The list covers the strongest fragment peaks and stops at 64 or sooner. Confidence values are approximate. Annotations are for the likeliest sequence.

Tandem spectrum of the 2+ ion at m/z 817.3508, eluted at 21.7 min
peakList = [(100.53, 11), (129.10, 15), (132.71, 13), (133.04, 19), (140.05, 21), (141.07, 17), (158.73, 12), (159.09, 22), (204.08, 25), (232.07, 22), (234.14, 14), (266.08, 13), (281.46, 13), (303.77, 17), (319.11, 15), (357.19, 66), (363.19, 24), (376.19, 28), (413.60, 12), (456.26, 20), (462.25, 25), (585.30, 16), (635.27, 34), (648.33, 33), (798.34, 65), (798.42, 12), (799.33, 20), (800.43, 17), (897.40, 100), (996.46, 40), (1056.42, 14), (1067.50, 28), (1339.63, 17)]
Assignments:
| m/z | ion |
|---|---|
| 897.40 | y9 |
| 798.34 | y8 |
| 996.46 | y10 |
| 635.27 | y7 |
| 376.19 | y4 |
| 1067.50 | y11 |
| 204.08 | a2 |
| 232.07 | b2 |
| 133.04 | a1 |
| 319.11 | b3 |
Possible identities:
1. C[Carbamidomethyl]ASTM[Oxidation]AVVYSGDSGGR (prob. 99%)
Theoretical neutral mass: 1632.6872 Da
Explained intensity: 46%
Cleavages seen: 8 of 15
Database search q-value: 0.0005
Measured neutral mass: 1632.687 Da
Order not shown by the fragments: C1-A2, T4-M5, S10-D12, S13-R16

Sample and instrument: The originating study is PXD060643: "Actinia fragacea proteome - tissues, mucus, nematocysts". The sample was sourced from Actinia fragacea. Cleaved with trypsin. What were the spectra measured on? Q Exactive HF.